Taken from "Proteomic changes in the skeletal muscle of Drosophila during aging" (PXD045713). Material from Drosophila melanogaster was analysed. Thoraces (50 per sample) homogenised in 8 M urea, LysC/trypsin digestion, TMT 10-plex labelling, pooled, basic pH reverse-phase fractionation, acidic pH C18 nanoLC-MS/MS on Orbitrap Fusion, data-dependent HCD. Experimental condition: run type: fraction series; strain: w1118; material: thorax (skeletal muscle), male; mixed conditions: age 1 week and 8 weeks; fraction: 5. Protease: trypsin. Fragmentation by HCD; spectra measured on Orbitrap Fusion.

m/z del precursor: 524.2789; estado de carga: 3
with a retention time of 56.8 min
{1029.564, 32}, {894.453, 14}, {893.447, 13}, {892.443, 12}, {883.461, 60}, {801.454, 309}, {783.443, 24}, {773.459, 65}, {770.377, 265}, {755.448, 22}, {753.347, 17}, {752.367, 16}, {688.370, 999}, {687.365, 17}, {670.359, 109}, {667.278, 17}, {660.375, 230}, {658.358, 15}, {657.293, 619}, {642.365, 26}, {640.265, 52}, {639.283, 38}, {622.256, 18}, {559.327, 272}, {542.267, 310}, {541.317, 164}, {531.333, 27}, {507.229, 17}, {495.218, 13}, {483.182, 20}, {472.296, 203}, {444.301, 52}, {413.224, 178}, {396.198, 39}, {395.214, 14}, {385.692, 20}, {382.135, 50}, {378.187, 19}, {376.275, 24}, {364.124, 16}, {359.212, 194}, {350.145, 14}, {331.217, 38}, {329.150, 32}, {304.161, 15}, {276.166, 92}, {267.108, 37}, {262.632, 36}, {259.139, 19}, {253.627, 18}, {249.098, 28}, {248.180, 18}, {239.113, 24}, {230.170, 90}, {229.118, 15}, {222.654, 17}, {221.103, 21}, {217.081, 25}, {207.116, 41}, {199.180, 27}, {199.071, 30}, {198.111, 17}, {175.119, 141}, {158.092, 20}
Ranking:
1. (tmt)-EISELIDEHTR: 99%
Modified residues: a TMT 6/10/11-plex tag on the N-terminus | Precursor mass error: -3.4 ppm | Intensity explained: 94% | Cleavages seen: 10 of 10 | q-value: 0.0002 | Source protein: Dystrophin, isoforms A/C/F/G/H (Dys, Q9VDW6) | Position in protein: 1334-1344 | Taxon: Drosophila melanogaster | Neutral mass: 1569.815 Da
Peaks accounted for:
m/z 158.092: y1-NH3+
m/z 175.119: y1+
m/z 198.111: y3-H2O++
m/z 199.071: int SE-H2O
m/z 207.116: y3++
m/z 217.081: int SE
m/z 221.103: int HT-H2O
m/z 229.118: int ID
m/z 230.170: intact tag
m/z 239.113: int HT
m/z 249.098: int EH-H2O
m/z 259.139: y2-NH3+
m/z 262.632: y4-H2O++
m/z 267.108: int EH
m/z 276.166: y2+
m/z 329.150: y5++
m/z 331.217: a1+
m/z 359.212: b1+
m/z 364.124: int DEH-H2O
m/z 382.135: int DEH
m/z 385.692: y6++
m/z 395.214: y3-H2O+
m/z 396.198: y3-NH3+
m/z 413.224: y3+
m/z 444.301: a2+
m/z 472.296: b2+
m/z 483.182: int DEHT
m/z 495.218: int IDEH
m/z 531.333: a3+
m/z 541.317: b3-H2O+
m/z 542.267: y4+
m/z 559.327: b3+
m/z 639.283: y5-H2O+
m/z 640.265: y5-NH3+
m/z 657.293: y5+
m/z 660.375: a4+
m/z 670.359: b4-H2O+
m/z 688.370: b4+
m/z 752.367: y6-H2O+
m/z 753.347: y6-NH3+
m/z 770.377: y6+
m/z 773.459: a5+
m/z 783.443: b5-H2O+
m/z 801.454: b5+
m/z 883.461: y7+
m/z 1029.564: b7+